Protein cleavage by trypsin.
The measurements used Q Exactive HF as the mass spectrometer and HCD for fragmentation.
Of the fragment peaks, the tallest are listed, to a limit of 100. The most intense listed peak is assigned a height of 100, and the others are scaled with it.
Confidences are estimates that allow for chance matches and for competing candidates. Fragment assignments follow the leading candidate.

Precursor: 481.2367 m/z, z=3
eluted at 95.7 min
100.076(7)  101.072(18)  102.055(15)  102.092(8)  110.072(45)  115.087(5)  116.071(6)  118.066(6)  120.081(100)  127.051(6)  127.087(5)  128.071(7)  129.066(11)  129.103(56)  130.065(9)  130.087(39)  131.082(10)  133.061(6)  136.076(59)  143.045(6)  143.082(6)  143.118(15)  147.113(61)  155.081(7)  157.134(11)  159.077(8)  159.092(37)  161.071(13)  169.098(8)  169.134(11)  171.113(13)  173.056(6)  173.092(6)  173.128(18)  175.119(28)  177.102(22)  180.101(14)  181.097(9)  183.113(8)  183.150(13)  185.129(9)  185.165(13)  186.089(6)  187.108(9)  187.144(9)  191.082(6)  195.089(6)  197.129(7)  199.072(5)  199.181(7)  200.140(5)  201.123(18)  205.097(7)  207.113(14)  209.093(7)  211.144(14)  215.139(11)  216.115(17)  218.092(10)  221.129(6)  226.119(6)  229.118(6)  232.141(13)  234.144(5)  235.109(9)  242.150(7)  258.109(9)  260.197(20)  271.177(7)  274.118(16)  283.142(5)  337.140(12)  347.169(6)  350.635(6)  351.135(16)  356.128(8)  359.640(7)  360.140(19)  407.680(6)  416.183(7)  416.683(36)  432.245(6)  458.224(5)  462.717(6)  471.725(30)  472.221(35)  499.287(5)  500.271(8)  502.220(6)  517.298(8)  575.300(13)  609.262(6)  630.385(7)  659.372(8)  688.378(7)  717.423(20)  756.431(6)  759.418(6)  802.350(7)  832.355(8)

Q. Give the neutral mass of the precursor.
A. 1440.688 Da, i.e. (m/z − 1.00728) × 3.

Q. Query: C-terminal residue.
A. K, lysine.

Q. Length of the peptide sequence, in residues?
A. It contains 12 residues.

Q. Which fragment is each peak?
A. y1 +K 147.11, y2 +S 234.14, y6 688.38, y7 +A 759.42, b2 +QP 226.12, y1-H2O 129.10, y1-NH3 130.09, b2-NH3 209.09, b3-NH3 356.13, a1 101.07, internal ALG 242.15, imm H 110.07, imm F 120.08, imm Y 136.08

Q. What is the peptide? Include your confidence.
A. QPM[Oxidation]FYALGHFSK - secure

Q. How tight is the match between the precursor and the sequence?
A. The error is +1.6 ppm, given a calculated m/z of 481.2359.

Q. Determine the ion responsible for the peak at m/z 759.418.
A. Assignment for m/z 759.418: y7, i.e. the last 7 residues (ALGHFSK), charge 1+.